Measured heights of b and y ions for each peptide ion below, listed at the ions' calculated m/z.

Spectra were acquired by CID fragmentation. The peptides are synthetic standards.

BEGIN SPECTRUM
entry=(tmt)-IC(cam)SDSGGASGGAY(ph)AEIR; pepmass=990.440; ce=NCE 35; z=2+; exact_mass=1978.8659
Peak m/z;norm. int.;assignment
288.203;4;y2
343.254;8;b1
417.246;2;y3
458.700;1;y8++
488.283;4;y4
502.216;1;y9++
503.285;7;b2
590.317;5;b3
705.344;100;b4
731.312;4;y5
792.376;9;b5
802.349;4;y6
819.317;4;y16++
849.397;11;b6
859.371;14;y7
906.419;13;b7
916.392;16;y8
977.456;13;b8
1003.424;15;y9
1064.488;12;b9
1074.462;8;y10
1121.509;8;b10
1131.483;11;y11
1178.531;9;b11
1188.505;10;y12
1249.568;7;b12
1275.536;79;y13
1390.563;4;y14
1477.595;6;y15
1492.598;6;b13
1563.635;4;b14
1637.626;7;y16
1692.677;15;b15
1805.761;9;b16
END SPECTRUM

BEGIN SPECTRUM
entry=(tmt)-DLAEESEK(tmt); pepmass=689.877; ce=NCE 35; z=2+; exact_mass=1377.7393
Peak m/z;norm. int.;assignment
345.197;69;b1
361.200;4;y4++
376.276;38;y1
425.721;1;y5++
458.281;11;b2
505.318;11;y2
529.318;19;b3
592.350;31;y3
658.361;48;b4
721.393;11;y4
787.404;19;b5
850.436;15;y5
874.436;15;b6
921.473;11;y6
1003.478;26;b7
1034.557;100;y7
END SPECTRUM

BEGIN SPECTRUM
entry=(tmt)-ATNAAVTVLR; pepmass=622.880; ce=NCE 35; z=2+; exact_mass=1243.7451
Peak m/z;norm. int.;assignment
175.119;5;y1
288.203;5;y2
301.207;32;b1
387.271;7;y3
402.255;15;b2
422.256;4;y8++
472.780;6;y9++
488.319;17;y4
516.298;27;b3
587.388;56;y5
658.425;100;y6
729.462;26;y7
757.441;71;b6
843.505;34;y8
858.488;51;b7
944.552;77;y9
957.557;34;b8
1070.641;49;b9
END SPECTRUM

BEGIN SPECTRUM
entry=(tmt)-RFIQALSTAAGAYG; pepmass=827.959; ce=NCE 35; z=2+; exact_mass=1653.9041
Peak m/z;norm. int.;assignment
386.271;3;b1
523.321;3;b7++
573.845;13;b8++
609.364;28;b9++
610.283;3;y7
644.882;40;b10++
646.424;6;b3
673.393;100;b11++
697.315;15;y8
708.912;85;b12++
774.482;9;b4
790.443;94;b13++
810.399;13;y9
845.519;6;b5
958.604;16;b6
1045.636;6;b7
1146.683;4;b8
1217.720;9;b9
1288.757;7;b10
1345.779;3;b11
1416.816;9;b12
END SPECTRUM

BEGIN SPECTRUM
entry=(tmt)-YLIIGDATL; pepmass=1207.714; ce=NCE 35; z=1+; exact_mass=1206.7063
Peak m/z;norm. int.;assignment
393.234;11;b1
506.318;27;b2
619.402;50;b3
732.486;40;b4
789.507;11;b5
904.534;100;b6
975.571;48;b7
1076.619;47;b8
END SPECTRUM

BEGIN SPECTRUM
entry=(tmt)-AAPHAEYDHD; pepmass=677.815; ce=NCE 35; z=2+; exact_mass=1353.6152
Peak m/z;norm. int.;assignment
271.104;31;y2
301.207;12;b1
339.200;2;b5++
372.244;23;b2
386.131;12;y3
403.722;14;b6++
469.297;2;b3
485.253;10;b7++
492.196;2;y8++
542.767;76;b8++
549.194;24;y4
606.356;32;b4
611.296;100;b9++
749.274;12;y6
806.436;39;b6
886.333;1;y7
969.499;27;b7
983.385;14;y8
1054.422;4;y9
1084.526;77;b8
END SPECTRUM

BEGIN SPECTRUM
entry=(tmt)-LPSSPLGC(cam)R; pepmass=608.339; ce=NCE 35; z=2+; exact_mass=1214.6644
Peak m/z;norm. int.;assignment
343.254;41;b1
527.339;2;b3
602.308;3;y5
614.371;3;b4
689.340;2;y6
776.372;2;y7
824.508;7;b6
873.425;100;y8
881.529;4;b7
1041.560;3;b8
END SPECTRUM

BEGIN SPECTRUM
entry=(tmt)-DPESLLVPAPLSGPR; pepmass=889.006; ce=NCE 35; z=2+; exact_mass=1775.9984
Peak m/z;norm. int.;assignment
329.193;2;y3
345.197;39;b1
416.225;2;y4
442.250;2;b2
529.309;1;y5
560.348;1;y11++
571.292;14;b3
626.362;8;y6
658.325;12;b4
697.399;3;y7
716.912;1;y14++
771.409;44;b5
794.452;100;y8
893.520;19;y9
983.561;63;b7
1006.604;25;y10
1080.614;1;b8
1119.688;9;y11
1151.651;6;b9
1206.720;19;y12
1335.763;2;y13
1361.788;1;b11
1432.816;75;y14
1448.820;1;b12
1602.894;2;b14
END SPECTRUM

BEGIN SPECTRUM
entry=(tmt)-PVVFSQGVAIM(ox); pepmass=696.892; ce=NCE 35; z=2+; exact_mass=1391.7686
Peak m/z;norm. int.;assignment
279.137;26;y2
350.174;39;y3
426.291;21;b2
449.243;3;y4
506.264;14;y5
525.360;32;b3
634.323;14;y6
672.428;40;b4
721.355;14;y7
759.460;17;b5
868.423;10;y8
887.519;24;b6
944.540;10;b7
967.492;12;y9
1043.609;100;b8
1114.646;74;b9
1227.730;60;b10
END SPECTRUM

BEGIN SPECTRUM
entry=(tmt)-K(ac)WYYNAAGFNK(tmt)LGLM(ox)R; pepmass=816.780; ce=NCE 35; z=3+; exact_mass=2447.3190
Peak m/z;norm. int.;assignment
322.154;2;y2
375.213;3;b3++
400.276;55;b1
435.238;2;y3
456.744;3;b4++
481.805;2;y6++
492.260;7;y4
513.766;9;b5++
538.826;4;y7++
549.284;18;b6++
584.803;2;b7++
586.355;31;b2
605.344;9;y5
612.360;4;y8++
613.314;4;b8++
640.871;13;y9++
676.390;7;y10++
686.848;2;b9++
711.908;5;y11++
743.869;5;b10++
749.418;36;b3
768.930;6;y12++
850.461;8;y13++
912.482;22;b4
922.498;70;b11++
931.993;18;y14++
962.602;4;y6
979.040;75;b12++
1007.551;20;b13++
1025.032;100;y15++
1026.525;59;b5
1064.093;49;b14++
1076.645;5;y7
1097.562;29;b6
1137.611;29;b15++
1168.599;21;b7
1223.713;2;y8
1225.620;10;b8
1280.735;6;y9
1351.772;3;y10
1372.689;4;b9
1422.809;1;y11
1486.732;3;b10
END SPECTRUM

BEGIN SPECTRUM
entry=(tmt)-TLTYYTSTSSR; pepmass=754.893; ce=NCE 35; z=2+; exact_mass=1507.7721
Peak m/z;norm. int.;assignment
262.151;3;y2
331.218;51;b1
349.183;5;y3
444.302;47;b2
450.231;14;y4
537.263;31;y5
545.350;55;b3
638.310;33;y6
708.413;78;b4
801.374;56;y7
871.476;66;b5
964.437;72;y8
972.524;51;b6
1059.556;22;b7
1065.485;100;y9
1160.604;17;b8
1178.569;82;y10
1247.636;7;b9
1334.668;19;b10
END SPECTRUM

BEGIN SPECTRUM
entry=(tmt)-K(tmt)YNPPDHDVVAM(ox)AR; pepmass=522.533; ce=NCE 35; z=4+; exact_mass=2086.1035
Peak m/z;norm. int.;assignment
432.771;6;b3++
437.580;15;b7+++
457.729;6;y8++
464.229;9;y4
475.922;100;b8+++
481.297;1;b4++
500.902;1;y13+++
508.945;30;b9+++
541.968;6;b10+++
563.297;20;y5
565.647;4;b11+++
587.428;24;b1
612.296;1;y11++
614.659;1;b12+++
655.867;5;b7++
662.365;10;y6
713.380;5;b8++
777.392;6;y7
END SPECTRUM